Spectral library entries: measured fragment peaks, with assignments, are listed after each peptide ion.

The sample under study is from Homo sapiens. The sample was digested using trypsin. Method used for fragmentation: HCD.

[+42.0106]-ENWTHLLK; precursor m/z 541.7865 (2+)
102.055: 11 imm(E)
110.071: 34 imm(H)
120.081: 17
126.055: 31
129.102: 38 y1-H2O
130.065: 21
130.087: 40 y1-NH3
144.066: 54 a1
147.113: 77 y1
159.092: 43 imm(W)
175.119: 8
199.072: 18
222.087: 16
239.114: 8 internal TH
240.100: 9
250.083: 15
251.150: 15 internal HL
258.109: 7 a2
260.198: 41 y2
267.151: 6
268.093: 19 b2-H2O
273.136: 7
286.104: 44 b2
352.200: 22 internal THL
364.234: 7 internal HLL
373.282: 33 y3
391.139: 9
394.708: 14
399.240: 8 y6++
425.195: 12 internal WTH
444.563: 23
465.283: 13 internal THLL
467.231: 7
481.823: 11
485.772: 50
510.341: 53 y4
515.264: 23
523.774: 32
524.269: 50
532.781: 42 precursor-H2O++
533.275: 31 precursor-NH3++
538.276: 13 internal WTHL
611.389: 87 y5
651.360: 12
652.315: 7
674.260: 9
675.250: 9
692.280: 20 b5-H2O
693.264: 7 b5-NH3
710.289: 22 b5
765.401: 7
786.448: 9
787.345: 7
788.313: 11
788.426: 10
797.468: 100 y6
805.362: 10 b6-H2O
806.353: 9 b6-NH3
823.372: 13 b6
873.482: 26
911.513: 27 y7
922.481: 18
936.482: 7
970.547: 7
Estimated confidence: confident

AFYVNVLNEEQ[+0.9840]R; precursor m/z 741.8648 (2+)
120.081: 53 imm(F)
129.103: 28
130.087: 17
136.076: 81 imm(Y)
147.113: 22
158.118: 13
169.098: 7
171.113: 6
173.129: 6
175.120: 28 y1
185.165: 5
191.118: 32 a2
199.109: 6
199.181: 6
201.124: 13
214.119: 12 internal VN
215.140: 11
219.113: 41 b2
229.119: 6
235.145: 20 internal YV-CO
263.138: 12 internal YV
272.173: 13
286.140: 5
304.163: 14 y2
337.155: 17
366.527: 6
377.183: 7 internal YVN
382.175: 35 b3
383.188: 20
411.187: 14
478.725: 9
496.773: 12
561.294: 22
578.265: 6 b5-NH3
596.281: 7
625.318: 6
666.901: 7
667.374: 5
676.290: 37 y5
690.375: 7
701.873: 5
706.361: 12
728.321: 6
733.354: 5 precursor-NH3++
733.846: 6
766.404: 5
784.437: 6
789.375: 96 y6
795.417: 24
827.473: 6
854.475: 30
888.441: 31 y7
908.490: 14
916.505: 39
917.495: 14
985.455: 6 y8-NH3
1002.487: 100 y8
1071.566: 5
1098.616: 6
1099.620: 24
1101.555: 51 y9
1121.577: 6
1166.576: 6
1264.627: 36 y10
Estimated confidence: probable

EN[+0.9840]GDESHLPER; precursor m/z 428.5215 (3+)
102.055: 18 a1
110.071: 14 imm(H)
127.050: 5
129.066: 3
129.102: 10
130.086: 6
139.050: 5
145.061: 5 internal N[+0.9840]G-CO
147.113: 12
155.081: 4
173.056: 9 internal N[+0.9840]G
175.119: 18 y1
181.061: 21
182.044: 3
199.071: 10
201.111: 4 y3++
209.056: 4
217.082: 5 a2
218.150: 7
225.098: 9 internal SH
227.066: 26 b2-H2O
245.077: 4 b2
256.093: 4
284.088: 10 b3-H2O
288.083: 4 internal N[+0.9840]GD
304.161: 4 y2
309.120: 3
326.182: 20 y5++
335.098: 8
336.130: 8 internal ESH-H2O
338.183: 4 internal SHL
341.018: 4
353.109: 6
354.140: 3 internal ESH
359.028: 15
369.698: 34 y6++
379.504: 4
384.188: 4 y3-NH3
385.507: 13 y10+++
399.115: 9 b4-H2O
401.214: 100 y3
418.229: 4
425.214: 30 y7-H2O++
434.219: 24 y7++
449.214: 5
469.168: 3 internal DESH
473.724: 4
482.730: 4 y8-H2O++
491.733: 40 y8++
498.195: 3
502.231: 3
511.238: 18 y9-H2O++
514.298: 42 y4
520.243: 77 y9++
526.189: 5
550.741: 3
559.747: 4
568.752: 10 y10-H2O++
577.757: 27 y10++
639.274: 5
641.217: 5
651.358: 15 y5
738.391: 10 y6
754.302: 3
Estimated confidence: confident